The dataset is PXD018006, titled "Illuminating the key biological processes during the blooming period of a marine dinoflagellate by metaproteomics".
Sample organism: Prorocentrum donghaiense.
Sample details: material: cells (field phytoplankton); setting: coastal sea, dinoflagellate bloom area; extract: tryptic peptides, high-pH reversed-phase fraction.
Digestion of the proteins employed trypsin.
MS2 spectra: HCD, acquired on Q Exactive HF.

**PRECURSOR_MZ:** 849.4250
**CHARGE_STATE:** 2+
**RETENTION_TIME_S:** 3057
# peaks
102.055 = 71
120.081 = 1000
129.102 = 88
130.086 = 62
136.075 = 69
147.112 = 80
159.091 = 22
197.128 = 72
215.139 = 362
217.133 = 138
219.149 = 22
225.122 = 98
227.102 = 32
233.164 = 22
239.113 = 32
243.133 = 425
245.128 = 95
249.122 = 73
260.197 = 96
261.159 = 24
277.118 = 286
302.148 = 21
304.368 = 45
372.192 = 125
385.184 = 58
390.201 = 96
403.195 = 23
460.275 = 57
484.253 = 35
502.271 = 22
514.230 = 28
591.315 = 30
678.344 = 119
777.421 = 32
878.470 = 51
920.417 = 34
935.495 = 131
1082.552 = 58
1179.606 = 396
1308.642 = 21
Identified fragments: a1 (102.055), Imm-F (120.081), y1-H2O (129.102), y1-NH3 (130.086), y1 (147.112), a2 (215.139), PF-CO internal (217.133), b2-H2O (225.122), EP internal (227.102), LF-CO internal (233.164), b2 (243.133), PF internal (245.128), FE-CO internal (249.122), y2 (260.197), LF internal (261.159), FE internal (277.118), PFG internal (302.148), b3-H2O (372.192), b3 (390.201), PFGT internal (403.195), y4 (460.275), y5 (591.315), y6 (678.344), y7 (777.421), y8 (878.470), y10 (1082.552), y11 (1179.606), y12 (1308.642)
Proposed peptide: ELFEPFGTVSMAEIK [99%]
Formula: C78H120N16O24S
Monoisotopic mass: 1696.8382 Da
Mass error: -1.6 ppm
Matched intensity: 87%
Protein match: RRM domain-containing protein (PCOR1329_LOCUS2930, A0ABN9PKU2)
Residues: 176-190
Neutral mass: 1696.835 Da